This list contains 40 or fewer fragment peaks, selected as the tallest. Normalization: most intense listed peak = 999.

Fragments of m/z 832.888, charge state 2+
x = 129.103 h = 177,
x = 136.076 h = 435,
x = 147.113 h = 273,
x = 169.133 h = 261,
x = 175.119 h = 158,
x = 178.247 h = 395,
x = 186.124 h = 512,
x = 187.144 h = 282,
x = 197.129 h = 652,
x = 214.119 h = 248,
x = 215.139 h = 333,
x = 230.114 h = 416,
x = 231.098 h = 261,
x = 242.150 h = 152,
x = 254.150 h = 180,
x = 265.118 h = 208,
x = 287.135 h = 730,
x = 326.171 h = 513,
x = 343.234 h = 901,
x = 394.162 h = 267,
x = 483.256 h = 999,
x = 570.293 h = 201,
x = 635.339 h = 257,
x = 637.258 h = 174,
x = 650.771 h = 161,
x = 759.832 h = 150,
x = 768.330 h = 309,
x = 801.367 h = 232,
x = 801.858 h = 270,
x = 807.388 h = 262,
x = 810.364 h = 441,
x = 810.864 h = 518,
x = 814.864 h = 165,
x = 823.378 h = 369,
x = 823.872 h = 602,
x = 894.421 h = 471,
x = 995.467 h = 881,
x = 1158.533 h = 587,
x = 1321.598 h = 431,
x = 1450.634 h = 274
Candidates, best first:
- ITEYYTSGDYEPVK | 99%
Chemical formula: C76H109N15O27
Intensity explained: 49%
Cleavages seen: 9 of 13
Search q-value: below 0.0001
From protein: Putative K(+)-stimulated pyrophosphate-energized sodium pump 1 (hppA1, Q2RIS7)
Position in protein: 339-352
Taxon: Moorella thermoacetica
Observed mass: 1663.761 Da
Fragment ions: y1-H2O (129.103), Y immonium (136.076), y1 (147.113), a2 (187.144), b2-H2O (197.129), b2 (215.139), int TE (231.098), int YT (265.118), b3-H2O (326.171), y3 (343.234), int TEY (394.162), y5 (635.339), y7 (807.388), y8 (894.421), y9 (995.467), y10 (1158.533), y11 (1321.598), y12 (1450.634)

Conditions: The material is from Moorella thermoacetica ATCC 39073. The sample: strain: ATCC 39073. Digestion was done with trypsin. Setup: Orbitrap Fusion Lumos, HCD.